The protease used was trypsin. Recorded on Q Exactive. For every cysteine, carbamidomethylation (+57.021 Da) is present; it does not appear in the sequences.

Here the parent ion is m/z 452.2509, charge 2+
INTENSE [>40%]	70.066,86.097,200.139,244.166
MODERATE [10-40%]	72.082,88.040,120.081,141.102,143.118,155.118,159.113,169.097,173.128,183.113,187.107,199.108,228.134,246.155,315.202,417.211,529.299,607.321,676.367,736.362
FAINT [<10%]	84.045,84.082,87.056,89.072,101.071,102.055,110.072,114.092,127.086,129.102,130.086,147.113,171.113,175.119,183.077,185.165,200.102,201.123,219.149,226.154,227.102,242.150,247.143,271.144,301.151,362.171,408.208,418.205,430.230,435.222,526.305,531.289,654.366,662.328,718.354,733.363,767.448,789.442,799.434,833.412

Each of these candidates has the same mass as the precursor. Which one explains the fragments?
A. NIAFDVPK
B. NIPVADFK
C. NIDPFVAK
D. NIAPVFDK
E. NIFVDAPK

E
The counts of b and y ions that match are 5 for A, 4 for B, 4 for C, 4 for D and 7 for E.

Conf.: confident
Peak labels: {"70.07": "immonium P", "72.08": "immonium V", "84.08": "immonium K-NH3", "86.10": "immonium L/I", "87.06": "a1", "88.04": "immonium D", "120.08": "immonium F", "129.10": "y1-H2O", "130.09": "y1-NH3", "141.10": "internal AP-CO", "147.11": "y1", "169.10": "internal AP", "200.14": "a2", "219.15": "internal FV-CO", "226.15": "y2-H2O", "228.13": "b2", "244.17": "y2", "247.14": "internal FV", "315.20": "y3", "362.17": "internal FVD", "430.23": "y4", "529.30": "y5", "676.37": "y6"}